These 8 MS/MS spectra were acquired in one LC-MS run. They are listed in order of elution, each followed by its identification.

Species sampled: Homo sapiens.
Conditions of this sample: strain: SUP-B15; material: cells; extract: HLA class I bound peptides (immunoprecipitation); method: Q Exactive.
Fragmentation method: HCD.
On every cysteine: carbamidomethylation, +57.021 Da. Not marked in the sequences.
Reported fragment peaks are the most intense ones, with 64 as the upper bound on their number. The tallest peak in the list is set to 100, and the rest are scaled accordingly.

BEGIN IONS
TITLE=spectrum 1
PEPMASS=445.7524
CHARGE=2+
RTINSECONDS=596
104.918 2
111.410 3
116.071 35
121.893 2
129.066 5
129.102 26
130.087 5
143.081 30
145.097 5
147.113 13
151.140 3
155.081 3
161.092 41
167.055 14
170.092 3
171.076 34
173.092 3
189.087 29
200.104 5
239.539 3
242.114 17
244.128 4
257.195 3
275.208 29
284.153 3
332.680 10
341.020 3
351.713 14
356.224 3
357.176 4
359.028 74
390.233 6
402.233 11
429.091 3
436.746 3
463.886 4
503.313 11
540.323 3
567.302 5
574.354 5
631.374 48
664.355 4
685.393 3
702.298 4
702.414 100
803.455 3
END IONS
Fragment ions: 147.11 y1, 275.21 y2, 390.23 y3, 503.31 y4, 574.35 y5, 631.37 y6, 702.41 y7, 351.71 y7++, 803.46 y8, 402.23 y8++, 189.09 b2, 129.10 y1-H2O, 130.09 y1-NH3, 257.20 y2-H2O, 685.39 y7-NH3, 171.08 b2-H2O, 242.11 b3-H2O, 161.09 a2, 436.75 precursor-H2O++, 129.07 int. AG, 145.10 int. TA-CO, 155.08 int. TA-H2O, 173.09 int. TA, 200.10 int. AGA, 244.13 int. DK, 357.18 int. GALD
Proposed sequence: STAGALDKK, probability 0.99
Precursor mass error: +3.8 ppm; Explained intensity: 67%

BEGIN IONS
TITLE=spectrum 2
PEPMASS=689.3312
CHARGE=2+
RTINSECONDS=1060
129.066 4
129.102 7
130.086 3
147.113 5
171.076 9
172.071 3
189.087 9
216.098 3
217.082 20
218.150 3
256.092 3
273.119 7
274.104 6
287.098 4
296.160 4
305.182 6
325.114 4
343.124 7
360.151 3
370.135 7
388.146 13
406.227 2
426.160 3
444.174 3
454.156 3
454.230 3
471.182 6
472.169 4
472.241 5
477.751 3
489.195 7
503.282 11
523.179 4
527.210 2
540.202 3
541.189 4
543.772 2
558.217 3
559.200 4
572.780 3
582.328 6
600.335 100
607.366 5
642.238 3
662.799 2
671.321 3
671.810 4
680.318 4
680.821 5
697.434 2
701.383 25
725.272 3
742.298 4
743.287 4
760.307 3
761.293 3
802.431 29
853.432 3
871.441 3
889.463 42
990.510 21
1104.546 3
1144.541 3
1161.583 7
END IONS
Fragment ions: 147.11 y1, 218.15 y2, 305.18 y3, 406.23 y4, 503.28 y5, 600.34 y6, 701.38 y7, 802.43 y8, 889.46 y9, 990.51 y10, 1104.55 y11, 1161.58 y12, 217.08 b2, 274.10 b3, 388.15 b4, 489.20 b5, 129.10 y1-H2O, 130.09 y1-NH3, 582.33 y6-H2O, 543.77 y11-H2O++, 1144.54 y12-NH3, 572.78 y12-NH3++, 256.09 b3-H2O, 370.14 b4-H2O, 471.18 b5-H2O, 472.17 b5-NH3, 558.22 b6-H2O, 559.20 b6-NH3, 760.31 b8-H2O, 761.29 b8-NH3, 189.09 a2, 360.15 a4, 680.32 precursor-H2O++, 680.82 precursor-NH3++, 172.07 int. GN, 216.10 int. NT, 273.12 int. GNT, 287.10 int. DGN, 296.16 int. TPP, 454.23 int. PPTSA
Proposed sequence: TDGNTSTTPPTSAK, probability 0.99
Precursor mass error: +4.3 ppm; Explained intensity: 82%

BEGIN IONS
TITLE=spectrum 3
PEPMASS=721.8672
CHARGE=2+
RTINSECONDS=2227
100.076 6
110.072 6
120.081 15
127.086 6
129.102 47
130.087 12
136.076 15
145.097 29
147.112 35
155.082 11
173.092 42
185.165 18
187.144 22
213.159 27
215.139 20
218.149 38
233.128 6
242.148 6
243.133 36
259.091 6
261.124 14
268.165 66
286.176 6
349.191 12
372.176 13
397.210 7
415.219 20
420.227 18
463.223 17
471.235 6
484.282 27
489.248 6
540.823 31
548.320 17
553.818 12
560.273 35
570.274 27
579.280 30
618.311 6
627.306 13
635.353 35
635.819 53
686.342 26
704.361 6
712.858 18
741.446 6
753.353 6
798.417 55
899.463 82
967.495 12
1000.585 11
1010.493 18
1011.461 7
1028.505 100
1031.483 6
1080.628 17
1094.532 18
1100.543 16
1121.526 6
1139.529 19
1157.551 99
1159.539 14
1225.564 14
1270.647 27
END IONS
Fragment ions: 147.11 y1, 218.15 y2, 349.19 y3, 420.23 y4, 548.32 y5, 635.35 y6, 798.42 y7, 899.46 y8, 1028.51 y9, 1157.55 y10, 579.28 y10++, 635.82 y11++, 686.34 y12++, 173.09 b2, 286.18 b3, 415.22 b4, 1094.53 b10, 1225.56 b11, 129.10 y1-H2O, 130.09 y1-NH3, 1010.49 y9-H2O, 1139.53 y10-H2O, 570.27 y10-H2O++, 155.08 b2-H2O, 268.17 b3-H2O, 397.21 b4-H2O, 145.10 a2, 712.86 precursor-H2O++, 187.14 int. TI-CO, 215.14 int. TI, 243.13 int. IE, 259.09 int. EE, 372.18 int. IEE, 136.08 Imm-Y
Proposed sequence: ATIEETYSKAMAK, probability 0.99
Precursor mass error: +5.2 ppm; Explained intensity: 73%

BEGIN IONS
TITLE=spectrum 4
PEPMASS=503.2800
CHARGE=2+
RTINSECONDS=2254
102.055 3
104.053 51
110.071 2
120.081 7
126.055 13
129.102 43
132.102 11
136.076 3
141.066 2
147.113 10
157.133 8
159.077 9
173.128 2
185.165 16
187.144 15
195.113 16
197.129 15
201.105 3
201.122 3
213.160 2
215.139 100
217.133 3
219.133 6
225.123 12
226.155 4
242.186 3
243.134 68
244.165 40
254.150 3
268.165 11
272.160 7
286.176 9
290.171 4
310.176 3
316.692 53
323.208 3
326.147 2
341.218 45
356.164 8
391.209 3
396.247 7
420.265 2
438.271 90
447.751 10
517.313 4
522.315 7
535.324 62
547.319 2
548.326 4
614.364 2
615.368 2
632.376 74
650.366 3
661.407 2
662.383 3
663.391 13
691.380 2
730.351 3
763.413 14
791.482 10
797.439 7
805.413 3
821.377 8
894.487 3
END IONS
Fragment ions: 147.11 y1, 244.17 y2, 341.22 y3, 438.27 y4, 535.32 y5, 268.17 y5++, 632.38 y6, 316.69 y6++, 763.41 y7, 243.13 b2, 129.10 y1-H2O, 226.16 y2-H2O, 323.21 y3-H2O, 225.12 b2-H2O, 356.16 b3-H2O, 102.06 a1, 215.14 a2, 195.11 int. PP, 104.05 Imm-M
Proposed sequence: ELMPPPPPK, probability 0.99
Precursor mass error: +8.9 ppm; Explained intensity: 74%

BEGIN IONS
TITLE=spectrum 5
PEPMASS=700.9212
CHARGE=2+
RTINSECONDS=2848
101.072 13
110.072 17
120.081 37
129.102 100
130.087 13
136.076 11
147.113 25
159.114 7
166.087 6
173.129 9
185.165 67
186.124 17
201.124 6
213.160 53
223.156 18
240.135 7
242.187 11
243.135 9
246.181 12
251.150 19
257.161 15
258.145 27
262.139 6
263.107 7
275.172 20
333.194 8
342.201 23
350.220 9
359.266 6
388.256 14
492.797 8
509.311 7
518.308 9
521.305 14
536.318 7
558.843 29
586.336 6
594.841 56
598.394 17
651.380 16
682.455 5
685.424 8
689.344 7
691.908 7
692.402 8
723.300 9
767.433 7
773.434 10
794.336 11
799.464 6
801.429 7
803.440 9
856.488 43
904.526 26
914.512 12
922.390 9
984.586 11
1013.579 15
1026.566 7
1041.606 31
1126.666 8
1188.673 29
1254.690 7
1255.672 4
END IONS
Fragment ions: 147.11 y1, 275.17 y2, 388.26 y3, 598.39 y5, 685.42 y6, 799.46 y7, 856.49 y8, 984.59 y9, 492.80 y9++, 1041.61 y10, 521.31 y10++, 1188.67 y11, 594.84 y11++, 651.38 y12++, 213.16 b2, 803.44 b8, 1013.58 b10, 1126.67 b11, 129.10 y1-H2O, 130.09 y1-NH3, 257.16 y2-H2O, 258.15 y2-NH3, 185.17 a2, 691.91 precursor-H2O++, 692.40 precursor-NH3++, 186.12 int. GK, 333.19 int. FGK, 101.07 Imm-Q, 120.08 Imm-F
Proposed sequence: VLFGKGNSPLLQK, probability 0.99
Precursor mass error: +6.5 ppm; Explained intensity: 66%

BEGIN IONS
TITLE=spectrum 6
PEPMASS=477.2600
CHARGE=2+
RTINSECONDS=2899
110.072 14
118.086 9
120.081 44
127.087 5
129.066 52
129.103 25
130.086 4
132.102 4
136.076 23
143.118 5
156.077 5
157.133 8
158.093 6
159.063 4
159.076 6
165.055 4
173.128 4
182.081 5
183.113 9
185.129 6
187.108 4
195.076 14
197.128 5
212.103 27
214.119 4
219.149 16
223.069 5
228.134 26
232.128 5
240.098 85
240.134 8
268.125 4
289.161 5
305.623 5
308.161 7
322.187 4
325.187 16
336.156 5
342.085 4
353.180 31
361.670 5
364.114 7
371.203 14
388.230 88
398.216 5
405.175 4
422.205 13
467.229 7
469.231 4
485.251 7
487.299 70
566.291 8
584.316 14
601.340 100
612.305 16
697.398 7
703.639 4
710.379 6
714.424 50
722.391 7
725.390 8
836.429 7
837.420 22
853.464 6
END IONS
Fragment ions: 118.09 y1, 232.13 y2, 388.23 y3, 487.30 y4, 601.34 y5, 714.42 y6, 240.10 b2, 353.18 b3, 467.23 b4, 566.29 b5, 722.39 b6, 836.43 b7, 214.12 y2-H2O, 371.20 y3-NH3, 584.32 y5-NH3, 697.40 y6-NH3, 223.07 b2-NH3, 336.16 b3-NH3, 212.10 a2, 325.19 a3, 228.13 int. LN
Proposed sequence: [Gln->pyro-Glu]-QQLNVRNV, probability 0.90
Precursor mass error: -3.8 ppm; Explained intensity: 58%

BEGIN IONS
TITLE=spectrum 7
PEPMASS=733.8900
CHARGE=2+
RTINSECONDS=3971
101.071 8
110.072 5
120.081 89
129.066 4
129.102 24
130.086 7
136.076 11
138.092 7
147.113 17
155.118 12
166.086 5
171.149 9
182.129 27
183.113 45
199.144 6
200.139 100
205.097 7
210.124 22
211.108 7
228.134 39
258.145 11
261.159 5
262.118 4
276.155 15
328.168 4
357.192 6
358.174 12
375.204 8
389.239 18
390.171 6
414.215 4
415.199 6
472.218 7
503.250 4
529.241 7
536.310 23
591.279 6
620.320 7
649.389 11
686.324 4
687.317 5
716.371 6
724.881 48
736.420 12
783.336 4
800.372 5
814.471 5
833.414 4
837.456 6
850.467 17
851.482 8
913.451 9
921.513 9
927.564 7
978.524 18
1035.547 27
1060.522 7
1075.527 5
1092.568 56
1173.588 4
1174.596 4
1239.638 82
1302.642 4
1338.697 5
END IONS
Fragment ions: 147.11 y1, 276.16 y2, 389.24 y3, 536.31 y4, 649.39 y5, 736.42 y6, 850.47 y7, 921.51 y8, 978.52 y9, 1035.55 y10, 1092.57 y11, 1239.64 y12, 620.32 y12++, 1338.70 y13, 228.13 b2, 375.20 b3, 129.10 y1-H2O, 130.09 y1-NH3, 258.15 y2-H2O, 210.12 b2-H2O, 211.11 b2-NH3, 357.19 b3-H2O, 358.17 b3-NH3, 414.22 b4-H2O, 415.20 b4-NH3, 472.22 b5-NH3, 529.24 b6-NH3, 800.37 b9-H2O, 913.45 b10-H2O, 1060.52 b11-H2O, 1174.60 b12-NH3, 1302.64 b13-H2O, 101.07 a1, 200.14 a2, 724.88 precursor-H2O++, 129.07 int. GA, 205.10 int. FG, 261.16 int. LF, 262.12 int. FGG, 120.08 Imm-F
Proposed sequence: QVFGGGANSLFLEK, probability 0.99
Precursor mass error: +6.1 ppm; Explained intensity: 79%

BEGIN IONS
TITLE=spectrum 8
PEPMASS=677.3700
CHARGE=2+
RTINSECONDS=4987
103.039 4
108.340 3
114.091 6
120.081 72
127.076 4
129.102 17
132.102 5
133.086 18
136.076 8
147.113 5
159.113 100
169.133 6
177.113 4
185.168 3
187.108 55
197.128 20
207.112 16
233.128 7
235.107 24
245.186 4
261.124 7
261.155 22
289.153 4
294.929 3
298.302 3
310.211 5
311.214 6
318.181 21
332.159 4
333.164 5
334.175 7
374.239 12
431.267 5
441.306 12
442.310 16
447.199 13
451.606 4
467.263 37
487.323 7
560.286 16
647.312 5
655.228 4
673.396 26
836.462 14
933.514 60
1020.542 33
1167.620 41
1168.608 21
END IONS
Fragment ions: 147.11 y1, 261.16 y2, 374.24 y3, 487.32 y4, 673.40 y5, 836.46 y6, 933.51 y7, 467.26 y7++, 1020.54 y8, 1167.62 y9, 187.11 b2, 334.18 b3, 129.10 y1-H2O, 159.11 a2, 207.11 int. FS-CO, 233.13 int. PY-CO, 235.11 int. FS, 261.12 int. PY, 332.16 int. FSP, 447.20 int. PYW, 560.29 int. PYWL, 120.08 Imm-F, 136.08 Imm-Y
Proposed sequence: SVFSPYWLINK, probability 0.90
Precursor mass error: +9.3 ppm; Explained intensity: 76%